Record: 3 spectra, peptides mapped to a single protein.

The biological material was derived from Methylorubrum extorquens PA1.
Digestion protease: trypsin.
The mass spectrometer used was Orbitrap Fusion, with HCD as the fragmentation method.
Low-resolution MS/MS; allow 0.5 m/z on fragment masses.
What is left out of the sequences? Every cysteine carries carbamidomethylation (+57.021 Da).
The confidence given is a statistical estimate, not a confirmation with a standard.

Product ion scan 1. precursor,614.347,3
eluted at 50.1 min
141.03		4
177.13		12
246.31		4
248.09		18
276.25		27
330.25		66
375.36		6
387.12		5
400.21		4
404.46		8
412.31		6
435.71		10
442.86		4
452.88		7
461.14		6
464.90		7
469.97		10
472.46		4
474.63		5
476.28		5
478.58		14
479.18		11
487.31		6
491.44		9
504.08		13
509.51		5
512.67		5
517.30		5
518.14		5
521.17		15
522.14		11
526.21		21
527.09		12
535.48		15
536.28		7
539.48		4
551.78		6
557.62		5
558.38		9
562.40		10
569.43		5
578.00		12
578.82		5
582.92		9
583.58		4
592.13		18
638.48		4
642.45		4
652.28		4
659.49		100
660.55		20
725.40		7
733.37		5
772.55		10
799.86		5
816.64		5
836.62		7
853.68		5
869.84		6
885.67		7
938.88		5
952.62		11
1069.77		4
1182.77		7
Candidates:
- DKRLENLSLLPASQTR | 99%
Matched peaks: y2 at 276.25, y3 at 404.46, y4 at 491.44, y4++ at 246.31, y5 at 562.40, y6 at 659.49, y6++ at 330.25, y7 at 772.55, y8 at 885.67, b3 at 400.21, b7++ at 435.71, b8++ at 479.18, b9 at 1069.77, b9++ at 535.48, b10 at 1182.77, b10++ at 592.13, b8-H2O++ at 469.97, b10-H2O++ at 582.92, y6 iso1 at 660.55

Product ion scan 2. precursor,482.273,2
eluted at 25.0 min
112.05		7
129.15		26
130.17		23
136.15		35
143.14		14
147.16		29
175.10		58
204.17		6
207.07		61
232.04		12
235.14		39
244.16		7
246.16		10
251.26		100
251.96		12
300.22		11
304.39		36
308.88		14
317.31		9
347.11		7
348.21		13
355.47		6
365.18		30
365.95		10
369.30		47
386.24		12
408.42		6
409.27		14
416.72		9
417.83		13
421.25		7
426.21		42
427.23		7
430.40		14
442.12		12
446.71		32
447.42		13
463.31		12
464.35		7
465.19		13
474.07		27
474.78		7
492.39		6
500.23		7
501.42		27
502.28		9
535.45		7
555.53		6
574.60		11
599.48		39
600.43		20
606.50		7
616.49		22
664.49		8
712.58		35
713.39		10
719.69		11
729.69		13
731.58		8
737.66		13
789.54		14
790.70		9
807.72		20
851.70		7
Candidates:
- AYIDAVRR | 98%
Matched peaks: y1 at 175.10, y3 at 430.40, y4 at 501.42, y4++ at 251.26, y5 at 616.49, y5++ at 308.88, y6++ at 365.18, y7++ at 446.71, b2 at 235.14, b3 at 348.21, b4 at 463.31, b7 at 789.54, a2 at 207.07, imm Y at 136.15, y4 iso1 at 502.28, b7 iso1 at 790.70

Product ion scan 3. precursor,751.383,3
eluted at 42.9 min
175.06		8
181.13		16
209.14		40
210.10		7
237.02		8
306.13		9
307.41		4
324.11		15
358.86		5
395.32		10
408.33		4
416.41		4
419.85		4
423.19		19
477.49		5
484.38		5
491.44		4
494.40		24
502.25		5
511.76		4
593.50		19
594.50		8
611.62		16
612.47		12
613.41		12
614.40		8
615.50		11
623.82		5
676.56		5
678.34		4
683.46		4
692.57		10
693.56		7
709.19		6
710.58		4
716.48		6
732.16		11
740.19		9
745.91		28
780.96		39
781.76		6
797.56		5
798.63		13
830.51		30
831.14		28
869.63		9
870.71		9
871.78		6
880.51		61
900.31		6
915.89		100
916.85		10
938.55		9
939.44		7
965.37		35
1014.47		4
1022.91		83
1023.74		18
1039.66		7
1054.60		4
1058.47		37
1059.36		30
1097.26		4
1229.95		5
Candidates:
- HADVAVVVTNPEVSSVRDSDR | 99%
Matched peaks: y1 at 175.06, y11++ at 623.82, y11+++ at 416.41, y14++ at 780.96, y15++ at 830.51, y17++ at 915.89, y18++ at 965.37, y19++ at 1022.91, y20++ at 1058.47, b2 at 209.14, b3 at 324.11, b4 at 423.19, b5 at 494.40, b6 at 593.50, b7 at 692.57, b18++ at 938.55, b20++ at 1039.66, b3-H2O at 306.13, a2 at 181.13, a4 at 395.32, b6 iso1 at 594.50

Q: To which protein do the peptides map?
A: Septum site-determining protein MinD (minD, A0A1S1P9K6).

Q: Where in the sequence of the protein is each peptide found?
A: DKRLENLSLLPASQTR (77-92), HADVAVVVTNPEVSSVRDSDR (134-154), AYIDAVRR (237-244).

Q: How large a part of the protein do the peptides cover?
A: The coverage comes to 45 of 271 residues, or 17%.